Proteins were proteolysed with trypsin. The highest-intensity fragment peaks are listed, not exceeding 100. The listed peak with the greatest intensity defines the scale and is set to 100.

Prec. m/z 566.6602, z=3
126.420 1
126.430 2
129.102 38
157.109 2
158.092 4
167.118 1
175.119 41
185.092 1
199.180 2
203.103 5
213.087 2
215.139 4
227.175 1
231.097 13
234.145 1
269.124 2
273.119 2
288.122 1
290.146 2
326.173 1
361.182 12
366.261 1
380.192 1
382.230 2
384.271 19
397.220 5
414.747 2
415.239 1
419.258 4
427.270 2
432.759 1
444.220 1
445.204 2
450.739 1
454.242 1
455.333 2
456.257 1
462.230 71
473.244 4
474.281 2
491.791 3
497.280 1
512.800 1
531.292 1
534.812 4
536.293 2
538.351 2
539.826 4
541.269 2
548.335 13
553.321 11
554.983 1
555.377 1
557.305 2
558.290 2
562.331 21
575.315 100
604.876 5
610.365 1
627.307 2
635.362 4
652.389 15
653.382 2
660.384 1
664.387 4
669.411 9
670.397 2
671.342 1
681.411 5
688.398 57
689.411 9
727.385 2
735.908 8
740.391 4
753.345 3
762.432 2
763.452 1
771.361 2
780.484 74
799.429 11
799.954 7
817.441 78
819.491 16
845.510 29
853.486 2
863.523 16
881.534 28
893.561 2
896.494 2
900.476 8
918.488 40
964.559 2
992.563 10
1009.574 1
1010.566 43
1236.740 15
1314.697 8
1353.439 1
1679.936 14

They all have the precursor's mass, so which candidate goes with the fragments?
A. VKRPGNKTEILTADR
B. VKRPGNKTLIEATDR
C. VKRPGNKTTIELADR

Answer: A

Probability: 99%
Peak labels: 157.109 y1-H2O; 158.092 y1-NH3; 175.119 y1; 199.180 internal IL-CO; 203.103 internal TE-CO; 213.087 internal TE-H2O; 215.139 internal LT; 227.175 internal IL; 231.097 internal TE; 269.124 internal PGN; 273.119 y2-NH3; 290.146 y2; 361.182 y3; 366.261 b3-H2O; 382.230 b7-NH3++; 384.271 b3; 397.220 internal PGNK; 432.759 b8-NH3++; 444.220 y4-H2O; 445.204 y4-NH3; 450.739 y8-H2O++; 462.230 y4; 497.280 b9-NH3++; 538.351 b5; 557.305 y5-H2O; 558.290 y5-NH3; 562.331 b10++; 575.315 y5; 610.365 b11-NH3++; 627.307 internal PGNKTE; 635.362 b6-NH3; 652.389 b6; 688.398 y6; 727.385 y13-NH3++; 735.908 y13++; 762.432 b14++; 763.452 b7-NH3; 780.484 b7; 799.429 y7-H2O; 799.954 y14++; 817.441 y7; 863.523 b8-H2O; 881.534 b8; 900.476 y8-H2O; 918.488 y8; 992.563 b9-H2O; 1010.566 b9; 1236.740 b11; 1314.697 y12